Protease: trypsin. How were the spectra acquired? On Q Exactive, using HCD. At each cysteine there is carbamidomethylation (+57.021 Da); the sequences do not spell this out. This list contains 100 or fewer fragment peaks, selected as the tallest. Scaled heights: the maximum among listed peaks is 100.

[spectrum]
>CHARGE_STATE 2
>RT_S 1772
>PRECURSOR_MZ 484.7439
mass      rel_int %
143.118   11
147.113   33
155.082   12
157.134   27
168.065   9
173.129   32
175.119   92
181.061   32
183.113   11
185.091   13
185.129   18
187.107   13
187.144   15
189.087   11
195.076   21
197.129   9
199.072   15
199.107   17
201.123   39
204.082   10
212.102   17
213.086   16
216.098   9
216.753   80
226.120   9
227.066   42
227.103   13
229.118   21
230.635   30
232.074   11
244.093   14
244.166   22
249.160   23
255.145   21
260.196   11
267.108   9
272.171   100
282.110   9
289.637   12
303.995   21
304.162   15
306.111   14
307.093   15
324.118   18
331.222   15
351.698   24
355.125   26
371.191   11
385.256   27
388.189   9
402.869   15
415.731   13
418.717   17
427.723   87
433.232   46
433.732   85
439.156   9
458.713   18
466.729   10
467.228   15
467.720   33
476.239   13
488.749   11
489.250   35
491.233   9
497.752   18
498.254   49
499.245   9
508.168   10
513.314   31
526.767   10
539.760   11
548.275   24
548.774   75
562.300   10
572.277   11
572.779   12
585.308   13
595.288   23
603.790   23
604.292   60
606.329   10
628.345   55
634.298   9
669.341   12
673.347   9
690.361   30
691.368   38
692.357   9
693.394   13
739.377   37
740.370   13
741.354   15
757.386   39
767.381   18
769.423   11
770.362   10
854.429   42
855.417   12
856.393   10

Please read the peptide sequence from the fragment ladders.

The precursor at m/z 484.7439, charge 2+, has a neutral mass of 967.473 Da.

y-ion ladder, read starting at the C-terminus, from H2O plus a proton (19.018):
y1 175.119: +156.101 = R
y2 272.171: +97.052 = P
y3 385.256: +113.085 = L/I
y4 513.314: +128.058 = Q
y5 628.345: +115.031 = D
y6 757.386: +129.041 = E
y7 854.429: +97.043 = P
What remains between the final y ion and the whole peptide (MH+)? 114.05 = N

The matched sequence, NPEDQLPR, has a theoretical mass of 967.472 Da. These steps cannot tell L from I.

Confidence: 99%
Fragment annotation:
- y1, 175.119
- b2-17, 195.076
- b2, 212.102
- y2-17, 255.145
- y2, 272.171
- b3-17, 324.118
- y3, 385.256
- y7-18^2, 418.717
- y7^2, 427.723
- precursor-17^2, 476.239
- y4, 513.314
- y5, 628.345
- y6-18, 739.377
- y6, 757.386
- y7, 854.429